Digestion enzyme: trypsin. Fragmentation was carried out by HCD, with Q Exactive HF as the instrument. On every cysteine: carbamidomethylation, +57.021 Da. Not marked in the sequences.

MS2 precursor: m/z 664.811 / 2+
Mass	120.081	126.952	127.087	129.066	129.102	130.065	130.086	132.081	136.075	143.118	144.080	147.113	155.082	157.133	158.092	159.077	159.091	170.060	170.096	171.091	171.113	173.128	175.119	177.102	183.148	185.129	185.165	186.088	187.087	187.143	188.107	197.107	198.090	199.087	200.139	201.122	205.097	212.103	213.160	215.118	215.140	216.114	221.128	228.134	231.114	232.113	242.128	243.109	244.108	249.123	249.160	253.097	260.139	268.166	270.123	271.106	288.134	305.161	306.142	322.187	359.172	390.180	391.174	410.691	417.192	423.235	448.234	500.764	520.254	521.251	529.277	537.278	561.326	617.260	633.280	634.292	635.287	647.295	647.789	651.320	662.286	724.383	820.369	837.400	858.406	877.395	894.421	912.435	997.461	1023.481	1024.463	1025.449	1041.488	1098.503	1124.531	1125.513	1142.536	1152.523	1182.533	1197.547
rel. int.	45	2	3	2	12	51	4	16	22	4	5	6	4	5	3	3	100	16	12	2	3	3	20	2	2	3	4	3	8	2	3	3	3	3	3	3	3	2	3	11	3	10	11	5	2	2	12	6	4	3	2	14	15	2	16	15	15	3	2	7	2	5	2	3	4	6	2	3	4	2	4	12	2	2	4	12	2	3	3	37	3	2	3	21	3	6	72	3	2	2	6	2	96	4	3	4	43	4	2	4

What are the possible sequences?
- WTFGWNNTFR | 0.99

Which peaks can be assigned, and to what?
W immonium at 159.091, y8 at 1041.488, y7 at 894.421, F immonium at 120.081, y9 at 1142.536, y5 at 651.320, y6 at 837.400, y1 at 175.119, b2-H2O at 270.123, a2 at 260.139, b2 at 288.134, y4 at 537.278, y5-NH3 at 634.292, int(TF-CO) at 221.128, int(GW-CO) at 216.114, y2 at 322.187, y3 at 423.235, y8-NH3 at 1024.463, y7-NH3 at 877.395, int(GW) at 244.108, y4-NH3 at 520.254, b3-H2O at 417.192, y9-NH3 at 1125.513, int(TF) at 249.123, y1-NH3 at 158.092, y6-NH3 at 820.369, y9-H2O at 1124.531, y2-NH3 at 305.161, int(FG) at 205.097, y6-NH3 2+ at 410.691, int(FG-CO) at 177.102, y8-H2O at 1023.481, int(FGW) at 391.174, int(TF-H2O) at 231.114, y8 2+ at 521.251

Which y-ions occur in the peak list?
y1, y2, y3, y4, y5, y6, y7, y8 and y9.